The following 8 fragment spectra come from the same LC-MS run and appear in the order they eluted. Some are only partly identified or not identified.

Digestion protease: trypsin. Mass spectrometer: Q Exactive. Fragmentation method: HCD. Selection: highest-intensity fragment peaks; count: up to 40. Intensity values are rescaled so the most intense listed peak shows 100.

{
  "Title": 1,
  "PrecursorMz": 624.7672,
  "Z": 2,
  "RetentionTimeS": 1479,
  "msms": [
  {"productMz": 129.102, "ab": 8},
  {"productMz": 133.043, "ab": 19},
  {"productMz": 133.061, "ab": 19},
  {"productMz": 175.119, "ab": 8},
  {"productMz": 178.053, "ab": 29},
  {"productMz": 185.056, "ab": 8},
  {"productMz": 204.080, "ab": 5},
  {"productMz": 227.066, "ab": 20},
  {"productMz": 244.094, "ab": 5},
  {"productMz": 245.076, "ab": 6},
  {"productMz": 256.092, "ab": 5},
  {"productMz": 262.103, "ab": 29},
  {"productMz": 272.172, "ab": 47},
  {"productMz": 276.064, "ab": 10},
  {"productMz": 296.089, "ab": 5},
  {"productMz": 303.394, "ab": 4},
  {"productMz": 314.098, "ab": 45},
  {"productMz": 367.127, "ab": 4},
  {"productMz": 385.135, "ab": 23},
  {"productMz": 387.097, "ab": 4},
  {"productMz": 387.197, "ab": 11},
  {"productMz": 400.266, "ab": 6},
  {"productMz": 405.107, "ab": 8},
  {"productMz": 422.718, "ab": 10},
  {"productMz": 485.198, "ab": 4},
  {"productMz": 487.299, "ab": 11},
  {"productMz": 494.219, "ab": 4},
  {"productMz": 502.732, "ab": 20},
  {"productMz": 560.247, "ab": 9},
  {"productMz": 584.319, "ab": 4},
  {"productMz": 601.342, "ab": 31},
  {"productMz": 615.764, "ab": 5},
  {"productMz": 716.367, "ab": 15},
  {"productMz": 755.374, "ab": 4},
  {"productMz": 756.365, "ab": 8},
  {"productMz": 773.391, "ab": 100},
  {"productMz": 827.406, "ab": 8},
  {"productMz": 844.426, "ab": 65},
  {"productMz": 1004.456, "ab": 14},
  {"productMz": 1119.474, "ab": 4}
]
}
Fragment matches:
175.119 → y1 +R
272.172 → y2 +P
400.266 → y3 +K
487.299 → y4 +S
601.342 → y5 +N
716.367 → y6 +D
773.391 → y7 +G
387.197 → y7^2
844.426 → y8 +A
422.718 → y8^2
1004.456 → y9 +C(cam)
502.732 → y9^2
1119.474 → y10 +D
560.247 → y10^2
245.076 → b2 +(ac)-SD
405.107 → b3 +C(cam)
584.319 → y5-NH3
755.374 → y7-H2O
756.365 → y7-NH3
827.406 → y8-NH3
494.219 → y9-NH3^2
227.066 → b2-H2O
387.097 → b3-H2O
615.764 → prec-H2O^2
244.094 → internal AGD
276.064 → internal DC(cam)
133.043 → immonium C(cam)
Putative IDs:
* (ac)-SDC(cam)AGDNSKPR	99%

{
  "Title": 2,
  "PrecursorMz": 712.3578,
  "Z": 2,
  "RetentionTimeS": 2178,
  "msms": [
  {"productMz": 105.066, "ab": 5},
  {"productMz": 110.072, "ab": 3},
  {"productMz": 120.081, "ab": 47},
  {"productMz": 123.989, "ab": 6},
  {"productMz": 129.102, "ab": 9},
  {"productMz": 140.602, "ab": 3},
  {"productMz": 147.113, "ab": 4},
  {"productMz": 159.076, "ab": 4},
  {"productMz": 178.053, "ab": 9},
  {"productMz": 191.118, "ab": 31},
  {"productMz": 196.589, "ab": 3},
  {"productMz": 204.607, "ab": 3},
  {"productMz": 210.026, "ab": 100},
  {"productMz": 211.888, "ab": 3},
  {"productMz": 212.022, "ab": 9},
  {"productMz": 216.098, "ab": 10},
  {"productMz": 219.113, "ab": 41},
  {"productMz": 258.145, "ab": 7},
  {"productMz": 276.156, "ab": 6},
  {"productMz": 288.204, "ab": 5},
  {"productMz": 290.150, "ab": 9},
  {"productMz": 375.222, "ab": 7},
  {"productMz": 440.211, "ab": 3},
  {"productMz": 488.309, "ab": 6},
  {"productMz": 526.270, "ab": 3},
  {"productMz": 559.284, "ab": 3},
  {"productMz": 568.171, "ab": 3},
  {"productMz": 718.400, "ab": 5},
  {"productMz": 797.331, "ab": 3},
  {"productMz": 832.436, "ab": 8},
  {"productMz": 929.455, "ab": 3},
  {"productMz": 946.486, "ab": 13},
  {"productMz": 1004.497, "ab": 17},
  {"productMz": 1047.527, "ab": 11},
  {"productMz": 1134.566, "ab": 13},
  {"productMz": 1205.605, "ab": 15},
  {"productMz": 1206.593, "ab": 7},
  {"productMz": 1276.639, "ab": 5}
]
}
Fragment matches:
147.113 → y1 +K
276.156 → y2 +E
375.222 → y3 +V
488.309 → y4 +L
718.400 → y6 +TE
832.436 → y7 +N
946.486 → y8 +N
1047.527 → y9 +T
1134.566 → y10 +S
1205.605 → y11 +A
1276.639 → y12 +A
219.113 → b2 +FA
290.150 → b3 +A
129.102 → y1-H2O
258.145 → y2-H2O
929.455 → y8-NH3
191.118 → a2
159.076 → internal AS
216.098 → internal TN
120.081 → immonium F
Putative IDs:
* FAASTNNTELVEK	99%

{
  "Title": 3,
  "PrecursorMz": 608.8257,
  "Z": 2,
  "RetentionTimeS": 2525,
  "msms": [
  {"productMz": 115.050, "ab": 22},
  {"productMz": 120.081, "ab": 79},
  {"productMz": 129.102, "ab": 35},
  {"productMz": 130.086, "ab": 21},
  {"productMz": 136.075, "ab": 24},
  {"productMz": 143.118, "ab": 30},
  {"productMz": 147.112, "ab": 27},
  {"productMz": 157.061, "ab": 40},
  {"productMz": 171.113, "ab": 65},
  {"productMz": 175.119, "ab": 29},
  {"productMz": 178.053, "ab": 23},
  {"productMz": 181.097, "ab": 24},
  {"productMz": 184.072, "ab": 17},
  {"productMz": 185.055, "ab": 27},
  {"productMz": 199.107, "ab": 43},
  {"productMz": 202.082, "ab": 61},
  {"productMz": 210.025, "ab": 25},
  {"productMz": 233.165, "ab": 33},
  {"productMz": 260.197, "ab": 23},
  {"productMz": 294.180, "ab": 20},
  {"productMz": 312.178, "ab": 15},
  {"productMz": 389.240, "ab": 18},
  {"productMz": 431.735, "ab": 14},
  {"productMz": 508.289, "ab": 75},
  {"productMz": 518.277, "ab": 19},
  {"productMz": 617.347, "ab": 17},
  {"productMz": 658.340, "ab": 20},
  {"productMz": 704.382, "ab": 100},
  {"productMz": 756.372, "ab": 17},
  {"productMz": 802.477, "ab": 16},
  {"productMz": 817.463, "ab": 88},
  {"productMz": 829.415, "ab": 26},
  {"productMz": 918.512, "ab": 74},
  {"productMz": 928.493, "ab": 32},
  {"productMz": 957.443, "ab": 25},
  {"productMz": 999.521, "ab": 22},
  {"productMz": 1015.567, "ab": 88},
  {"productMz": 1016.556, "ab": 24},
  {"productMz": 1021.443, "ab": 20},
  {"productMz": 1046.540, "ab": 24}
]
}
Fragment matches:
147.112 → y1 +K
260.197 → y2 +L
389.240 → y3 +E
518.277 → y4 +E
617.347 → y5 +V
704.382 → y6 +S
817.463 → y7 +L
918.512 → y8 +T
1015.567 → y9 +P
508.289 → y9^2
202.082 → b2 +SN
957.443 → b9
129.102 → y1-H2O
130.086 → y1-NH3
184.072 → b2-H2O
185.055 → b2-NH3
171.113 → internal PT-CO
181.097 → internal PT-H2O
199.107 → internal PT
Putative IDs:
* SNPTLSVEELK	99%

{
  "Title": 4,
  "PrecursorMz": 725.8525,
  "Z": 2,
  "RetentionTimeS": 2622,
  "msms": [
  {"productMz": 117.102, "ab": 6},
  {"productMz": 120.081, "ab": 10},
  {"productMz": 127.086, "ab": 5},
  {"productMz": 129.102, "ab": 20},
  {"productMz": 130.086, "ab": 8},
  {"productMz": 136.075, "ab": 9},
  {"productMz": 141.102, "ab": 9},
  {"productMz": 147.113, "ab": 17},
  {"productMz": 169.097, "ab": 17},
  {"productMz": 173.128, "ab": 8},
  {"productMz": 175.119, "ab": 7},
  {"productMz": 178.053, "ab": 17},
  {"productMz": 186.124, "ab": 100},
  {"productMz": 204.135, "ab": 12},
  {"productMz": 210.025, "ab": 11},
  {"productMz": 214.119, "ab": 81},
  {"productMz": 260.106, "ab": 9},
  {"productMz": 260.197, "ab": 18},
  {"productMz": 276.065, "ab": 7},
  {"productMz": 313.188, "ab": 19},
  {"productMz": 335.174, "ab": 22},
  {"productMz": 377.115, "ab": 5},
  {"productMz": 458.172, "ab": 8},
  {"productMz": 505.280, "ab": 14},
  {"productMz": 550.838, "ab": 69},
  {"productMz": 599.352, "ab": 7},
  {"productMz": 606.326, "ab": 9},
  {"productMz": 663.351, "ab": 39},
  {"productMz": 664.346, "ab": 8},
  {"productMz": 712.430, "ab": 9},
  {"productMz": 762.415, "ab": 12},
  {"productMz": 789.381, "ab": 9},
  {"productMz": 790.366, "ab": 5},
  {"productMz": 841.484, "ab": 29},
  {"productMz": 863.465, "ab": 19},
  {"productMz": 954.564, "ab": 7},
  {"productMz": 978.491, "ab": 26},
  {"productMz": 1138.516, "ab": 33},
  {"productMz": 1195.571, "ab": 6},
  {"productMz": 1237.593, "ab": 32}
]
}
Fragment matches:
147.113 → y1 +K
204.135 → y2 +G
335.174 → y3 +M
505.280 → y5 +GI
606.326 → y6 +T
663.351 → y7 +G
762.415 → y8 +V
863.465 → y9 +T
978.491 → y10 +D
1138.516 → y11 +C(cam)
1237.593 → y12 +V
214.119 → b2 +NV
313.188 → b3 +V
129.102 → y1-H2O
130.086 → y1-NH3
186.124 → a2
260.106 → internal VC(cam)
276.065 → internal C(cam)D
377.115 → internal C(cam)DT
Putative IDs:
* NVVC(cam)DTVGTGIMGK	99%

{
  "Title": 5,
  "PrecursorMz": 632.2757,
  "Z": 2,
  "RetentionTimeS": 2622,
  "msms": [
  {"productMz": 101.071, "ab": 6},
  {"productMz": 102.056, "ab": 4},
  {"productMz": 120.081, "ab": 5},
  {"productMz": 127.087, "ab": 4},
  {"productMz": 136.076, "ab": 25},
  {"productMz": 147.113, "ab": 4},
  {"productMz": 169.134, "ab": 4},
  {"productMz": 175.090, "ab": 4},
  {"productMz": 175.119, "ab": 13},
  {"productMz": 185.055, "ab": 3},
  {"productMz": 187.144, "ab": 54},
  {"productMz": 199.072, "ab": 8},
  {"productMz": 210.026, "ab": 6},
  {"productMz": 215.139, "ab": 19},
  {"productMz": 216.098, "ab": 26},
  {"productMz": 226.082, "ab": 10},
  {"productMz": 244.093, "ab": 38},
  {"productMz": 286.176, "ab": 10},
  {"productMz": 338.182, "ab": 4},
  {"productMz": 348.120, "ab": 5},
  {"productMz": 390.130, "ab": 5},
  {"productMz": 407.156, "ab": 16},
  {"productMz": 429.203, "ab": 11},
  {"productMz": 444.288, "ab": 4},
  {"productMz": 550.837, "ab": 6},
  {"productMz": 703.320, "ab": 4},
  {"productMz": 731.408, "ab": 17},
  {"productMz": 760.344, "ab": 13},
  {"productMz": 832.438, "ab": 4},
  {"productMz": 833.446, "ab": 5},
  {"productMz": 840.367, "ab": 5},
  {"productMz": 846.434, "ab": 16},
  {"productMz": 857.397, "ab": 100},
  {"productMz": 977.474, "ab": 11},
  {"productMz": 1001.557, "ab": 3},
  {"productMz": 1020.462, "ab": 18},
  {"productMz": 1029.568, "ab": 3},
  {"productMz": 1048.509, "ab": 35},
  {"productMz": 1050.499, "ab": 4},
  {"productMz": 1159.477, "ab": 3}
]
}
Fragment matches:
175.119 → y1 +R
703.320 → y5
760.344 → y6 +G
857.397 → y7 +P
429.203 → y7^2
1020.462 → y8 +Y
244.093 → b2 +NE
407.156 → b3 +Y
840.367 → y7-NH3
226.082 → b2-H2O
390.130 → b3-NH3
216.098 → a2
102.056 → immonium E
120.081 → immonium F
136.076 → immonium Y
Putative IDs:
* NEYPGSFYMR	98%

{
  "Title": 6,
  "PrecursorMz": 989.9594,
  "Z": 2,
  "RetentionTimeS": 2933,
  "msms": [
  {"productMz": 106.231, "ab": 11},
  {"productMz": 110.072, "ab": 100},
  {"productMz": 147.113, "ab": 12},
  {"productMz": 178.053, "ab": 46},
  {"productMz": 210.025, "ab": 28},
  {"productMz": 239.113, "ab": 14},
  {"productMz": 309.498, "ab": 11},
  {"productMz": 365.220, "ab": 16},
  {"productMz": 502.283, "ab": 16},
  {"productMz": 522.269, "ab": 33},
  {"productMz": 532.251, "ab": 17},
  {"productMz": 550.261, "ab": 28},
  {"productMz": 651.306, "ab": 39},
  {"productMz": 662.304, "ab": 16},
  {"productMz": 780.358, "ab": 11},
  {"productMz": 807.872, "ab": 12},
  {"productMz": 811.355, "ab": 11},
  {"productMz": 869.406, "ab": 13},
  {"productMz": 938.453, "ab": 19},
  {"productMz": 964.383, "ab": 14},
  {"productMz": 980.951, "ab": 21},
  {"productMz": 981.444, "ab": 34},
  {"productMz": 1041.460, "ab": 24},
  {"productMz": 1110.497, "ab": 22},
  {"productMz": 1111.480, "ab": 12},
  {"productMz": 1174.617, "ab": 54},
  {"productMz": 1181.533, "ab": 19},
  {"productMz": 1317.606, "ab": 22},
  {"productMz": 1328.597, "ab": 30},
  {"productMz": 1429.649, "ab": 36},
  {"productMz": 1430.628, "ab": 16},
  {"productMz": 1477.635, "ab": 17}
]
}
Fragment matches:
147.113 → y1 +K
365.220 → y3 +FA
502.283 → y4 +H
662.304 → y5 +C(cam)
938.453 → y7 +YL
1110.497 → y9 +GD
1181.533 → y10 +A
1328.597 → y11 +F
1429.649 → y12 +T
550.261 → b5
651.306 → b6 +T
869.406 → b8 +FA
1041.460 → b10 +GD
1317.606 → b12 +YL
1477.635 → b13 +C(cam)
532.251 → b5-H2O
780.358 → b7-H2O
522.269 → a5
980.951 → prec-H2O^2
981.444 → prec-NH3^2
239.113 → internal TH
110.072 → immonium H
Putative IDs:
* (pyro)-QTVTHTFAGDYLC(cam)HFAK	99%

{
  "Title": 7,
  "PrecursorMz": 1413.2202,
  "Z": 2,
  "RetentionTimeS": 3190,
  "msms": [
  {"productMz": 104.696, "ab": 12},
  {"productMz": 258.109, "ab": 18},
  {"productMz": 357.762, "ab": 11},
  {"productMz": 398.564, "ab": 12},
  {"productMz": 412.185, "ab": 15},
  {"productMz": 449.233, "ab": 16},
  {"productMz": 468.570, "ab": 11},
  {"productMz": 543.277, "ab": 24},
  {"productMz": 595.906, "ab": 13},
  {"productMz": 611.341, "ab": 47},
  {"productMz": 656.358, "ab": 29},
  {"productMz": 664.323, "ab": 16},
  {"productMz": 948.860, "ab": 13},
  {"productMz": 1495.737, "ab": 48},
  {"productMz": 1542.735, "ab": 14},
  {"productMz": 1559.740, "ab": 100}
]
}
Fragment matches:
449.233 → y5
664.323 → y7 +SQ
1559.740 → y15
543.277 → b5
656.358 → b6 +L
1495.737 → y15-CH4SO
258.109 → internal QE
611.341 → internal PTLLAD
Putative IDs:
* IQETALPTLLADPPQNM(ox)IAQSQSGTGK	60%
* none of these	40%

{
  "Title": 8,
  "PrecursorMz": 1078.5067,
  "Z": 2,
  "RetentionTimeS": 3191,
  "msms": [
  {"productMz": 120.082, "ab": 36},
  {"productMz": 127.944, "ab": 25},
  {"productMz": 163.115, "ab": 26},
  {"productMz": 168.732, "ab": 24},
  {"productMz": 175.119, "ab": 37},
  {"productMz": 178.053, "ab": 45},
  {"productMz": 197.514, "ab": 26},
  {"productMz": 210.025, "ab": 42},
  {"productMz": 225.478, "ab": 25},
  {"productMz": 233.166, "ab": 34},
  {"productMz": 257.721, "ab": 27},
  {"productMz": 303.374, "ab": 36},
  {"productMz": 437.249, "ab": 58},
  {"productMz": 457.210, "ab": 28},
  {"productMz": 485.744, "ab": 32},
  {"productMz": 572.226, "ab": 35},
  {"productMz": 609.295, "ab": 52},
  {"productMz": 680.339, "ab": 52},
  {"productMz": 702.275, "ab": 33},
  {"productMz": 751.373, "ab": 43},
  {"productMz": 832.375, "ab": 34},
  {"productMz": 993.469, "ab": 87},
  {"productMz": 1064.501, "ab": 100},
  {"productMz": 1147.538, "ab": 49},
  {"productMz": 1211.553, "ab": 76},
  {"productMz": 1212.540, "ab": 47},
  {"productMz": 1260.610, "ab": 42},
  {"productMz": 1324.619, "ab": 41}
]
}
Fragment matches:
175.119 → y1 +R
437.249 → y3 +VY
609.295 → y5 +GD
680.339 → y6 +A
751.373 → y7 +A
993.469 → y10 +GNA
1064.501 → y11 +A
1211.553 → y12 +M(ox)
1324.619 → y13 +L
832.375 → b8
1147.538 → y12-CH4SO
702.275 → b7-NH3
233.166 → a2
120.082 → immonium F
Putative IDs:
* FIDDGGNLLM(ox)AGNAAAGDVYR	90%